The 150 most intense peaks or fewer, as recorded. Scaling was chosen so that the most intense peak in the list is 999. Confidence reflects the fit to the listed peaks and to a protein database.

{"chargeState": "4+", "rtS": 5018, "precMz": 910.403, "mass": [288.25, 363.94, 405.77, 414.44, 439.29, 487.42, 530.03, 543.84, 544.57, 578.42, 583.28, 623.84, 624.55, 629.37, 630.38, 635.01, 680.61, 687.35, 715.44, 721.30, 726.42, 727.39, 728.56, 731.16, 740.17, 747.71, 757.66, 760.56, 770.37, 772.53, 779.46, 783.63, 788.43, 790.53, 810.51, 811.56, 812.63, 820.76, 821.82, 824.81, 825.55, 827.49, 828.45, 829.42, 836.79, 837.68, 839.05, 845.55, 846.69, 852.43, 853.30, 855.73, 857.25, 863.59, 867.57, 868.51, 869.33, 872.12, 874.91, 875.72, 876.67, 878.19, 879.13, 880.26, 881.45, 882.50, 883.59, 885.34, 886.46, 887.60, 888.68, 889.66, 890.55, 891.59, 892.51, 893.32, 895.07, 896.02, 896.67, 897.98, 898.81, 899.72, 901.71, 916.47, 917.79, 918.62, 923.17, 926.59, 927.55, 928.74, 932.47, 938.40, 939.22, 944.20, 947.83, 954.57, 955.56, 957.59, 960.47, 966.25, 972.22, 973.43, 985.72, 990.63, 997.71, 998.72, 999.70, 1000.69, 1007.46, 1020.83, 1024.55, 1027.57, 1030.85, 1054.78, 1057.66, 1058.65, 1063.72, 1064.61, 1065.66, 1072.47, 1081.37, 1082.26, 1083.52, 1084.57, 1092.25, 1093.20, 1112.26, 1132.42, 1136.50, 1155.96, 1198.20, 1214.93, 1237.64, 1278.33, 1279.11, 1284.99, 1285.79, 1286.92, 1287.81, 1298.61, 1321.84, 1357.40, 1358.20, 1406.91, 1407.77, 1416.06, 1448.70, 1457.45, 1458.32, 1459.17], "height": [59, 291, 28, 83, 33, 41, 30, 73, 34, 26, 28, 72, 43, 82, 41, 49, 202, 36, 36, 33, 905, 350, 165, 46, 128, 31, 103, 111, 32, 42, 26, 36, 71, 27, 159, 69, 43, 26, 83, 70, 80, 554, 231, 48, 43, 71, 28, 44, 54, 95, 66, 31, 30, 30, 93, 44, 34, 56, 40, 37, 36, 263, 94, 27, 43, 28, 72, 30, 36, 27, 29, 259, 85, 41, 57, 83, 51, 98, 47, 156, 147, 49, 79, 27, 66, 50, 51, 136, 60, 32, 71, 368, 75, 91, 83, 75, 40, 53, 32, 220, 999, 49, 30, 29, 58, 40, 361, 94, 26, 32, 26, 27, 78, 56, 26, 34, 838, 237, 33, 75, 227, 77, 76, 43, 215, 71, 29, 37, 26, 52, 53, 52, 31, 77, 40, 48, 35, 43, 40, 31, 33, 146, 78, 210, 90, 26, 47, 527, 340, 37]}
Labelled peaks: 288.25 y2; 363.94 y6++; 414.44 y7++; 629.37 y5; 630.38 y5 M+1; 680.61 b9++ or y12++; 726.42 y6; 727.39 y6 M+1; 757.66 y14++; 760.56 b10++; 810.51 y7-NH3; 811.56 y7-NH3 M+1; 821.82 y15++; 827.49 y7; 828.45 y7 M+1; 889.66 b12++; 916.47 b5; 926.59 y8; 927.55 y8 M+1; 997.71 y9; 998.72 y9 M+1; 999.70 b14++; 1063.72 b15++; 1092.25 b16++; 1357.40 b21++; 1406.91 b22++; 1457.45 b23++
Proposed peptide: [+304.2071]-GHC[+57.0215]QEGLC[+57.0215]IC[+57.0215]EEGYQGPDC[+57.0215]SAVTPPEDLR (prob. 0.99)
Modifications: a TMTpro tag on the N-terminus, carbamidomethylation on C3, carbamidomethylation on C8, carbamidomethylation on C10 and carbamidomethylation on C19
Molecular formula: C143[13C]7H233N41[15N]2O54S4
Intensity explained: 42%
Bond coverage: 12 of 28
Source protein: Tenascin-R (Tnr, Q05546)
Taxon: Rattus norvegicus
Stretches of unproven order: G1-E5, G6-C10, G13-Y14, P17-S20, P25-D27, L28-R29

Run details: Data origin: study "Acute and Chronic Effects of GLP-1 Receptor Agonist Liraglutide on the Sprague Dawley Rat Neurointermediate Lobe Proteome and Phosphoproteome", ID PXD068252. The sample is from Rattus norvegicus. Sample conditions: material: neurointermediate lobe of pituitary; strain: Sprague Dawley; fraction: 10. Protease: trypsin. The mass spectrometer used was Orbitrap Fusion Lumos, with CID as the fragmentation method. Low-resolution MS/MS; allow 0.5 m/z on fragment masses.